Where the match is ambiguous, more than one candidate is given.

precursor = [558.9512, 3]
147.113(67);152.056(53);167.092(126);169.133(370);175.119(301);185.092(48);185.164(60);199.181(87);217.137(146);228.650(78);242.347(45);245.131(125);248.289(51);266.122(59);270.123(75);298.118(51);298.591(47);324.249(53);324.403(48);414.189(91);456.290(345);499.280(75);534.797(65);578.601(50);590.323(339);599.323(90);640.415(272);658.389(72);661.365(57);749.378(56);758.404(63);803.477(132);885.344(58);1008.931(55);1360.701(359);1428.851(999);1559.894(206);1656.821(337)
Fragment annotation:
175.119  y1
456.290  y4
228.650  y4++
640.415  y6
803.477  y7
499.280  y8++
534.797  y9++
599.323  y10++
1360.701  y11
590.323  y10-H2O++
298.118  b2-NH3
Candidates, best first:
- QWYEAH[Carbamidomethyl]YALPLAR: very likely
Chemical formula: C79H111N21O20; Precursor mass error: +0.2 ppm; Cleavages seen: 8 of 12; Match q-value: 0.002; Organism: Caenorhabditis elegans; Precursor neutral mass: 1673.832 Da

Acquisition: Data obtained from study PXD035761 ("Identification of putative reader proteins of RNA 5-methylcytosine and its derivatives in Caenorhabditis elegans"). The sample material stems from Caenorhabditis elegans. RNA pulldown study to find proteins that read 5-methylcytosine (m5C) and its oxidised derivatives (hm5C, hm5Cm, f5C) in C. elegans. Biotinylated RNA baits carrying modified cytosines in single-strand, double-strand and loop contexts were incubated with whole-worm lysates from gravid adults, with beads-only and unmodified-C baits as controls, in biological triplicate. Digestion: trypsin. Acquired on Q Exactive. Fragment peaks have been charge-reduced to 1+ wherever their charge could be determined.